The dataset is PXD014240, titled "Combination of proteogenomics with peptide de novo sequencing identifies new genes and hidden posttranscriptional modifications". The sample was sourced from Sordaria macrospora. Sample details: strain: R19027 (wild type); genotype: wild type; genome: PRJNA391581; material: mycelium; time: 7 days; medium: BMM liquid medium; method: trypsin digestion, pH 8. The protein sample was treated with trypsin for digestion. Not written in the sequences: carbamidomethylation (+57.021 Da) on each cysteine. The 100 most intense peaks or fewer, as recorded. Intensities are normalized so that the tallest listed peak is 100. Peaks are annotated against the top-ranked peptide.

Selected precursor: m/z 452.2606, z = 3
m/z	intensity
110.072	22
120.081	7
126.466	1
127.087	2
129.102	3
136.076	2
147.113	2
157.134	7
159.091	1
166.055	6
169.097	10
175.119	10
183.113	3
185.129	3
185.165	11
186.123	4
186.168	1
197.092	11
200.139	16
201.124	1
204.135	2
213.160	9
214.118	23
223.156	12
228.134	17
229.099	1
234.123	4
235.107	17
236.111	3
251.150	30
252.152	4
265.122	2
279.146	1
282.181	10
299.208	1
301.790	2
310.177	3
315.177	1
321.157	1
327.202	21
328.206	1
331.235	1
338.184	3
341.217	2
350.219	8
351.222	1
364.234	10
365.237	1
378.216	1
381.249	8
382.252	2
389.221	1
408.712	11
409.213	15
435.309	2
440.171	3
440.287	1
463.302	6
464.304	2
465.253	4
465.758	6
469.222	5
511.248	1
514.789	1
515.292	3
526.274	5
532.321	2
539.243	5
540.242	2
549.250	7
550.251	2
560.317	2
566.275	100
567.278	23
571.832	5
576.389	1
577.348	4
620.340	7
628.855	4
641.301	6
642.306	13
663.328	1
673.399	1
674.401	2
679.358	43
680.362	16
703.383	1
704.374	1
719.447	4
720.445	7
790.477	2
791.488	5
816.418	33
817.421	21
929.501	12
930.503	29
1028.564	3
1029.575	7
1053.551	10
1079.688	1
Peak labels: y1 at 175.119; y2 at 338.184; y3 at 469.222; y4 at 566.275; y5 at 679.358; y6 at 816.418; y6++ at 408.712; y7 at 929.501; y7++ at 465.253; y8 at 1028.564; y8++ at 514.789; b2 at 214.118; b3 at 327.202; y2-NH3 at 321.157; y4-NH3 at 549.250; b2-NH3 at 197.092; b3-NH3 at 310.177; a2 at 186.123; a3 at 299.208; internal LV-CO at 185.165; internal NL-CO at 200.139; internal LV at 213.160; internal IH-CO at 223.156; internal NL at 228.134; internal PM at 229.099; internal IH at 251.150; internal VIH at 350.219; internal IHL at 364.234; internal NLVI at 440.287; internal LVIH at 463.302; imm H at 110.072; imm Y at 136.076; internal LV-CO isotope at 186.168; internal IH isotope at 252.152; b3 isotope at 328.206; internal VIH isotope at 351.222; internal IHL isotope at 365.237; internal LVIH isotope at 464.304; y4-NH3 isotope at 550.251; y4 isotope at 567.278; y5 isotope at 680.362; y6 isotope at 817.421
First choice: VNLVIHLPMYR
Conf.: almost certain
Mods: none
Formula: C63H103N17O14S
Calculated mass: 1353.7591 Da
Error: +0.6 ppm
Cleavages seen: 9 of 10
Species: Sordaria macrospora
Order not fixed by the main ion series: V1-N2
Probably co-isolated: LAGFLALAK [z=2] - y1 at 147.113; b2 at 185.129; y3 at 331.235; b4 at 389.221; y7 at 719.447; y8 at 790.477